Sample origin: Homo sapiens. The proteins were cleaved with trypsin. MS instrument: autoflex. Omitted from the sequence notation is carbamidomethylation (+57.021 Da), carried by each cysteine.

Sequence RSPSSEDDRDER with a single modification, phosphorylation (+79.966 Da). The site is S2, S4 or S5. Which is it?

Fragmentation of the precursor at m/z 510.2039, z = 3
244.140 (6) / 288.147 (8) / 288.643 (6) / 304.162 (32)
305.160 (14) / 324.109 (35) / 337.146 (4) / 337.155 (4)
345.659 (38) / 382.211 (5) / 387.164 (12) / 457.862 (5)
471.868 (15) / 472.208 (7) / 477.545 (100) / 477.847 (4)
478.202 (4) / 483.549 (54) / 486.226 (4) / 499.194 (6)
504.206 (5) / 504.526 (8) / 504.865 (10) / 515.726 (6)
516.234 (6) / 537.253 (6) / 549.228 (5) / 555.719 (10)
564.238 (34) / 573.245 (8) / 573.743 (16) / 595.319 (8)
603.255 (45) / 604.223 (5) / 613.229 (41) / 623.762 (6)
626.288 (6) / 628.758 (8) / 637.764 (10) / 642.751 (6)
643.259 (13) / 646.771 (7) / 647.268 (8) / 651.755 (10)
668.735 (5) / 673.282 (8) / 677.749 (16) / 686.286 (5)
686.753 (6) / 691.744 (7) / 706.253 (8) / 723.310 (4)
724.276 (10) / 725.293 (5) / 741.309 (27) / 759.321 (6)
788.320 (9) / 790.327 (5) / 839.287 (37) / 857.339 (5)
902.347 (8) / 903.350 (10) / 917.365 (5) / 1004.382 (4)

The site of modification is S2; the peptide is RS[Phospho]PSSEDDRDER. Ion evidence (b2 at 324.109 and y10^2+ at 603.255) fits S2, not S4. Evidence: b2 at 324.109 and y10^2+ at 603.255. Fits S2. Does not fit S5.

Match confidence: 0.95
Runners-up: RSPS[Phospho]SEDDRDER, 0.05
Ions assigned, taking the likeliest candidate:
ion	m/z
y4^2+	288.147
y2	304.162
b2	324.109
y5-17^2+	337.146
y5^2+	345.659
DDR internal	387.164
precursor-98^3+	477.545
precursor-18^3+	504.206
precursor-17^3+	504.526
b9^2+	555.719
b10-98^2+	564.238
y10^2+	603.255
b10-18^2+	604.223
b10^2+	613.229
b6-98	626.288
b11-98^2+	628.758
y11-98^2+	637.764
b11-18^2+	668.735
y5-17	673.282
b11^2+	677.749
y11^2+	686.753
b6-18	706.253
b6	724.276
b7-98	741.309
y6-17	788.320
b7	839.287
y7-17	917.365
y8-17	1004.382